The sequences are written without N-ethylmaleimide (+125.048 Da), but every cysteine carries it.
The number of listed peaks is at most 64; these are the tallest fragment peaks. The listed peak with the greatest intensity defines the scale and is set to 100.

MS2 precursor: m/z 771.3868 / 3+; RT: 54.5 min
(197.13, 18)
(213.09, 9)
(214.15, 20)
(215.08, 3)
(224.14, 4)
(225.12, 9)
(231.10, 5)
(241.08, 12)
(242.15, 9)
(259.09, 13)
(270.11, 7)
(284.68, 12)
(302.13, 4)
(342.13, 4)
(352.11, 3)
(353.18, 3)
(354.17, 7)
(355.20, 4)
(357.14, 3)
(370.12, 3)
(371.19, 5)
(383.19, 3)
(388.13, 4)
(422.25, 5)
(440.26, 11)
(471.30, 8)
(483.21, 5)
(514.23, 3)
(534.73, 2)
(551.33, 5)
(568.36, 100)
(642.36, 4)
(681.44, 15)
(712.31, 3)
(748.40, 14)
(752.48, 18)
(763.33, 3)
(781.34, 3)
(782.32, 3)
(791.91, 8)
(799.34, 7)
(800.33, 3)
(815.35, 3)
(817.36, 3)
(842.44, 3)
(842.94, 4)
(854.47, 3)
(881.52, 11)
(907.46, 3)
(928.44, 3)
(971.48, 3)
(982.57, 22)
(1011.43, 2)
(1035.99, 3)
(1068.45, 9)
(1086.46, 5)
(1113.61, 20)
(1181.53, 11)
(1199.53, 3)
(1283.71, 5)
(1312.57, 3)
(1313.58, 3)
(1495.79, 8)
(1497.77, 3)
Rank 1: QLEEETSPDGIMTEALPPARK
Assignment confidence: 0.99
PTMs: none | Chemical formula: C98H162N26O36S | Mass error: +0.9 ppm | Explained intensity: 86% | Bonds covered: 14 of 20 | Precursor neutral mass: 2311.139 Da
Marked peaks:
213.09: internal PD
214.15: a2
224.14: b2-H2O
225.12: b2-NH3
231.10: internal ET
241.08: internal EE-H2O
242.15: b2
259.09: internal EE
270.11: internal PDG
284.68: y5^2+
353.18: b3-H2O
354.17: b3-NH3
357.14: internal SPDG
370.12: internal EEE-H2O
371.19: b3
383.19: internal PDGI
388.13: internal EEE
422.25: internal PPAR
471.30: y4
483.21: b4-NH3
514.23: internal PDGIM
551.33: y5-NH3
568.36: y5
642.36: y12^2+
681.44: y6
712.31: b6-H2O
748.40: y14^2+
752.48: y7
791.91: y15^2+
799.34: b7-H2O
800.33: b7-NH3
817.36: b7
842.44: y16^2+
842.94: y16^2+ iso1
881.52: y8
971.48: y18^2+
982.57: y9
1011.43: b9-H2O
1035.99: y19^2+
1068.45: b10-H2O
1086.46: b10
1113.61: y10
1181.53: b11-H2O
1199.53: b11
1283.71: y12
1312.57: b12-H2O
1313.58: b12-H2O iso1
1495.79: y14

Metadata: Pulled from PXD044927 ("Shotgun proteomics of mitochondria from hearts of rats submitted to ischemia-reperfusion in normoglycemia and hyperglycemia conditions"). Organism(s): Rattus norvegicus. The sample: material: cardiac mitochondria; treatment: ex vivo ischemia-reperfusion; medium: hyperglycemic Krebs-Henseleit buffer. Proteins were subjected to digestion with trypsin. Analysis was carried out on Q Exactive HF.